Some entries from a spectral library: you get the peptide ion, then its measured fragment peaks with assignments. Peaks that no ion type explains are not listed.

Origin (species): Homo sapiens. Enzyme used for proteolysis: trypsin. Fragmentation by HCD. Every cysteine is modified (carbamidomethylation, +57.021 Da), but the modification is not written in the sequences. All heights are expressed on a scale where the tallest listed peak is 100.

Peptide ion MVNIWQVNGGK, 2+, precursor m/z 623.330
<129.103, 5.6> "y1-H2O+"
<147.114, 3.6> "y1+"
<200.141, 23.3> "internal-NI-CO"
<203.123, 74.4> "a2+"
<214.120, 5.6> "internal-VN"
<228.135, 5.8> "internal-NI"
<231.117, 30.6> "b2+"
<315.147, 4.1> "internal-WQ"
<327.206, 4.6> "internal-VNI"
<345.163, 63.2> "b3+"
<375.202, 15.8> "y4+"
<414.218, 3.9> "internal-NIW"
<474.269, 26.8> "y5+"
<585.306, 15.3> "y6-NH3+"
<602.328, 6.0> "y6+"
<771.375, 7.7> "y7-NH3+"
<788.413, 100.0> "y7+"
<901.499, 29.7> "y8+"
<998.522, 7.8> "y9-NH3+"
<1015.535, 55.5> "y9+"
Probability: 99%